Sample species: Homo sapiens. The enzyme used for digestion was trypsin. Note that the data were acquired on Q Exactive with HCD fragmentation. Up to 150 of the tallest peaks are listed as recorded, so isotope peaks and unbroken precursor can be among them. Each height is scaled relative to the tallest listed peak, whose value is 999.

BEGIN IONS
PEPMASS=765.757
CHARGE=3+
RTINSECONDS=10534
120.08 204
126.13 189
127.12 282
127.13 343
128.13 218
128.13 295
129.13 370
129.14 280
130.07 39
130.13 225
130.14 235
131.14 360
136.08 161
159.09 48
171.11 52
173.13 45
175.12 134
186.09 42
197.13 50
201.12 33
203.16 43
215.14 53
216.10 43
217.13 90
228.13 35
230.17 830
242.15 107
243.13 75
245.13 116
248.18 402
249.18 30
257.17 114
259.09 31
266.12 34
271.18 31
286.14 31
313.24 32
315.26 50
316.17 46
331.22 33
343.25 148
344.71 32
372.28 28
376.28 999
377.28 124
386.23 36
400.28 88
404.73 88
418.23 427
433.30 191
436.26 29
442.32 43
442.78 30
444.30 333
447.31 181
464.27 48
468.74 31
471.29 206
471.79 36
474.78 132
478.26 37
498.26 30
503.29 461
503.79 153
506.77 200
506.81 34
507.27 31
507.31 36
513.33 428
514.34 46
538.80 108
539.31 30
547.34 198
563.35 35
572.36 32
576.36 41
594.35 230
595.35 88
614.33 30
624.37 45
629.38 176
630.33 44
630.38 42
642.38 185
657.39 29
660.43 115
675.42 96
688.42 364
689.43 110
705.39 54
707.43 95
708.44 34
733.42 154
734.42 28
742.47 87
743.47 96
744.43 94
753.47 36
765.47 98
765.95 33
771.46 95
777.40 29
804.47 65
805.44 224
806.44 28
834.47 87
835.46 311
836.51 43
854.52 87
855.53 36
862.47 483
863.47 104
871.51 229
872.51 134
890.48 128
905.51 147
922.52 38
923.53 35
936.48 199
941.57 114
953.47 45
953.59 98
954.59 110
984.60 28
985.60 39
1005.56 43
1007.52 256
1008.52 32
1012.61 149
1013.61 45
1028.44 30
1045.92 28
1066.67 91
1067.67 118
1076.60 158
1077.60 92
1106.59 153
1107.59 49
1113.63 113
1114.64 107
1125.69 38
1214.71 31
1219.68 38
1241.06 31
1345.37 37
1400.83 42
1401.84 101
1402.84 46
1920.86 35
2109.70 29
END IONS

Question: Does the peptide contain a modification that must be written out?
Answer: Yep: a TMT 6/10/11-plex tag on the N-terminus, oxidation on M5 and a TMT 6/10/11-plex tag on K16.

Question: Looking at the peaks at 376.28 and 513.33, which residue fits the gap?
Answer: For a gap of 137.05, the match is histidine (H), with residue mass 137.06.

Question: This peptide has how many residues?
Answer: 16 residues in total.

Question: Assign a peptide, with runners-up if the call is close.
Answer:
1) [+229.1629]-LTPFM[+15.9949]LGALVAMYEHK[+229.1629] (firm, 99%)

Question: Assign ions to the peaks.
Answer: y1 at 376.28; y2 at 513.33; y2(2+) at 257.17; y3 at 642.38; y4 at 805.44; y5 at 936.48; y5(2+) at 468.74; y6 at 1007.52; y7 at 1106.59; y8 at 1219.68; b1 at 343.25; b2 at 444.30; b4 at 688.42; b5 at 835.46; b7 at 1005.56; b8 at 1076.60; y3-H2O at 624.37; b5-CH4SO at 771.46; b7-CH4SO at 941.57; b8-CH4SO at 1012.61; b9-CH4SO at 1125.69; a1 at 315.26; a4 at 660.43; parent-CH4SO(3+) at 744.43; int. LGA at 242.15; immonium F at 120.08; immonium Y at 136.08; whole tag at 230.17; reporter at 126.13; reporter at 127.12; reporter at 127.13; reporter at 128.13; reporter at 128.13; reporter at 129.13; reporter at 129.14; reporter at 130.13; reporter at 130.14; reporter at 131.14; y1 isotope at 377.28; y2 isotope at 514.34; b4 isotope at 689.43; y4 isotope at 806.44; y6 isotope at 1008.52; b8-CH4SO isotope at 1013.61; b8 isotope at 1077.60; y7 isotope at 1107.59

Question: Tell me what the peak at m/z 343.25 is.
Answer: The annotation at m/z 343.25 is b1, which stands for the first residue (L), charge 1+.